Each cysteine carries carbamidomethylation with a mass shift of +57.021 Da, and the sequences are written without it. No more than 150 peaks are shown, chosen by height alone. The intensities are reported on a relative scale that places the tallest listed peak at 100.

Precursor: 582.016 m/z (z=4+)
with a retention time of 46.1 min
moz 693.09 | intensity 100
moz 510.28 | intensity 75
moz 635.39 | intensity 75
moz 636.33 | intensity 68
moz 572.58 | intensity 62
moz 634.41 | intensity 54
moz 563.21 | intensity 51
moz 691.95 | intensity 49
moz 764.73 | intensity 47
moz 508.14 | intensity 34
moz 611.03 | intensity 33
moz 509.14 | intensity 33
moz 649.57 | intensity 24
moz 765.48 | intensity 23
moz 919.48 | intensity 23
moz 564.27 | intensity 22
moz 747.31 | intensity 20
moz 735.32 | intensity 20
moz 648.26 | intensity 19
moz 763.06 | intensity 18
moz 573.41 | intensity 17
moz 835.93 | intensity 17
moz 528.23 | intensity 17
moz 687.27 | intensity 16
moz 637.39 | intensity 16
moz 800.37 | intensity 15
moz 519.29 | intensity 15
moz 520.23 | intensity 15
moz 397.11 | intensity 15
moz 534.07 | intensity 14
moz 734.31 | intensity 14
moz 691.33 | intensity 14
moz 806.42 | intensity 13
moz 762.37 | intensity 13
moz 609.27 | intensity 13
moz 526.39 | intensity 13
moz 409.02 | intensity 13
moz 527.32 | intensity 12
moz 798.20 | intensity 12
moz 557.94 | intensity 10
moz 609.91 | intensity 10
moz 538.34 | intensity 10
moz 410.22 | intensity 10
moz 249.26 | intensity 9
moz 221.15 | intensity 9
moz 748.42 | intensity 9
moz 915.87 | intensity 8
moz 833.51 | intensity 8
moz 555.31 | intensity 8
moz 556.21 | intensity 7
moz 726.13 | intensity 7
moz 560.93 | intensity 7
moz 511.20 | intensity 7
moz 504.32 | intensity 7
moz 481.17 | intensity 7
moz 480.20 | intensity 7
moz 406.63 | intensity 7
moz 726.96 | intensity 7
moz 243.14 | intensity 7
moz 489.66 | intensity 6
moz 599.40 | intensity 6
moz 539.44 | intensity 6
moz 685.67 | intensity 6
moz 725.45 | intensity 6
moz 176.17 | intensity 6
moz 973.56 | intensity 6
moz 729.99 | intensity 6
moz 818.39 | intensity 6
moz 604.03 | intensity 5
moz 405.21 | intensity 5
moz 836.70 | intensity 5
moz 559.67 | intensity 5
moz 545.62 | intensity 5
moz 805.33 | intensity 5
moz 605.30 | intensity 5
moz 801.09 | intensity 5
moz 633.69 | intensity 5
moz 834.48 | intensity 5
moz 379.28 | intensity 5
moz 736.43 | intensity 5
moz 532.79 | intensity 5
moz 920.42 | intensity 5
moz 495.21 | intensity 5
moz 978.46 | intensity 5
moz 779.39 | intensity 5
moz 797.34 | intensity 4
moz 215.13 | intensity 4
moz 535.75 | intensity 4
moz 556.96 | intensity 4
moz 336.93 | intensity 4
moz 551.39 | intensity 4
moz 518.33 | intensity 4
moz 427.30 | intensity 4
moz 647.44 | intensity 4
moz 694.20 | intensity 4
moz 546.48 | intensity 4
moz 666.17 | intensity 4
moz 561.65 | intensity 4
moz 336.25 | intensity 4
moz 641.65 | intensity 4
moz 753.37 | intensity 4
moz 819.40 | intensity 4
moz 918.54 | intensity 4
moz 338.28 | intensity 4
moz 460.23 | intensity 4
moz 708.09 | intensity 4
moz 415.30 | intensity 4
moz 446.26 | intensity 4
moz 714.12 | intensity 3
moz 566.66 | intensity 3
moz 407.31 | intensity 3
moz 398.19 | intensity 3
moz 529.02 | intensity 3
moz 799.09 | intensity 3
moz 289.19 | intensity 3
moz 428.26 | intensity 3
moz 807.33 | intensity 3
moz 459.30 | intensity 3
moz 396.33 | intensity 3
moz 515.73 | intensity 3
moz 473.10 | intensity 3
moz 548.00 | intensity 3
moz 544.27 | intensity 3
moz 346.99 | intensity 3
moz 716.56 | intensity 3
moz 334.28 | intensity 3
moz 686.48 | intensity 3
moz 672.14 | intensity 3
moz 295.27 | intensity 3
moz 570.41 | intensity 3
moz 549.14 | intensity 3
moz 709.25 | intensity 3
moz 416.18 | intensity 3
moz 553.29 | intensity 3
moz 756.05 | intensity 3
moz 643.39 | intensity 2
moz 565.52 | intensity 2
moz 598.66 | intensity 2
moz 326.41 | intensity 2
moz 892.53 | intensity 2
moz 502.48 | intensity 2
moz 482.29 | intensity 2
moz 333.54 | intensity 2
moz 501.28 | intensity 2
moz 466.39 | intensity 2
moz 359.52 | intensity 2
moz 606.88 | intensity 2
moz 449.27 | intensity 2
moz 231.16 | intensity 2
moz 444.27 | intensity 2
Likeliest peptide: FTMDCAAPTIHVYEQHENR[Label:13C(6)]
Assignment confidence: 99%
Runners-up: nothing close
Matched intensity: 24%
Cleavages seen: 9 of 18
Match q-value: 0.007
Measured neutral mass: 2324.035 Da
Stretches of unproven order: F1-T2, P8-I10, H11-Y13, E14-E17, N18-R19
Labelled peaks: 295.27: y(2), 818.39: y(6), 609.27: y(9) 2+, 764.73: y(12) 2+, 510.28: y(12) 3+, 534.07: y(13) 3+, 835.93: y(14) 2+, 557.94: y(14) 3+, 915.87: y(15) 2+, 611.03: y(15) 3+, 649.57: y(16) 3+, 693.09: y(17) 3+, 249.26: b(2), 495.21: b(4), 797.34: b(7), 221.15: a(2), 800.37: y(13) 2+ or y(6)-H2O, 819.40: y(6) M+1

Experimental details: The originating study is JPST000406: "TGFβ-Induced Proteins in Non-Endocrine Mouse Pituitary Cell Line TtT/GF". Organism(s): Mus musculus. The protease used was trypsin. What were the spectra measured on? LTQ Orbitrap. Fragment m/z values are accurate only to about 0.5.